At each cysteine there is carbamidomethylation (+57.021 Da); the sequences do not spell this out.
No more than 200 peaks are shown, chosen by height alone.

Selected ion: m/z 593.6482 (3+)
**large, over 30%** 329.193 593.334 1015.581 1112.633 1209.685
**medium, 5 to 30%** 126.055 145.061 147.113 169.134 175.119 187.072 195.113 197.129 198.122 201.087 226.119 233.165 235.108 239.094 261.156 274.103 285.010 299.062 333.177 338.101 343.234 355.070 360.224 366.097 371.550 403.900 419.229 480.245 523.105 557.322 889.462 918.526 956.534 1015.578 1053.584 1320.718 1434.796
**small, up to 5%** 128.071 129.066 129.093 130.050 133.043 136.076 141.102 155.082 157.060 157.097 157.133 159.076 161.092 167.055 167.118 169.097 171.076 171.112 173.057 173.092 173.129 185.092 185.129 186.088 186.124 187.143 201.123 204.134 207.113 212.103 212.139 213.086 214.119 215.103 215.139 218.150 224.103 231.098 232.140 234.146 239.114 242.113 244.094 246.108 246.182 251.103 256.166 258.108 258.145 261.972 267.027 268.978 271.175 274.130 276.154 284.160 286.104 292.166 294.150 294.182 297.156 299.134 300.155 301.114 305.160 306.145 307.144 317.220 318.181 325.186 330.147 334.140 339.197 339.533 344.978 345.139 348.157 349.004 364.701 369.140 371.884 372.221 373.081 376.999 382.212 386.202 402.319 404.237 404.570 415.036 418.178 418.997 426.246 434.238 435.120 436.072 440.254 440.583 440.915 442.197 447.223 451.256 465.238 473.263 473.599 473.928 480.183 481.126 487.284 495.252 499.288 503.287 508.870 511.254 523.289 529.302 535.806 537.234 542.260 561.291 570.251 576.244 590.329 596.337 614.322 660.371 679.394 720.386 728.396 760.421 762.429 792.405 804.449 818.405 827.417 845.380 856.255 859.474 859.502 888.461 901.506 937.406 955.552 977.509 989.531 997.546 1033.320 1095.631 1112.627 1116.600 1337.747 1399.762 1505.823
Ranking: {"SGEAPQPPPPAAPRPPGR": "firm, 99%"}
Mods: none; Molecular formula: C78H123N25O23; Matched intensity: 32%; Bonds covered: 13 of 17; Order not shown by the fragments: S1-G2, P10-A12, P13-R14
Labelled peaks: b2 at 145.061, y1 at 175.119, y2 at 232.140, a3 at 246.108, internal GEA at 258.108, b3 at 274.103, internal PPP at 292.166, internal APQ at 297.156, y3 at 329.193, b4 at 345.139, y4 at 426.246, internal PPPAA at 434.238, b5 at 442.197, y9-NH3++ at 451.256, a6 at 542.260, b6 at 570.251, y6 at 679.394, y8-NH3 at 804.449, y9-NH3 at 901.506, y9 at 918.526, y10 at 1015.581, y11 at 1112.633, y12 at 1209.685, y13-NH3 at 1320.718, y13 at 1337.747, y14 at 1434.796, y15 at 1505.823

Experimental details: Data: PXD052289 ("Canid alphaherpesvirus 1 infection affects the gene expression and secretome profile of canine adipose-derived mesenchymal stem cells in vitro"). Species: Canis lupus familiaris. Recorded for this sample: material: secretome (conditioned medium) of adipose-derived mesenchymal stem cells; medium: DMEM low glucose. The proteins underwent trypsin digestion. Tandem mass spectra were obtained on Q Exactive Plus.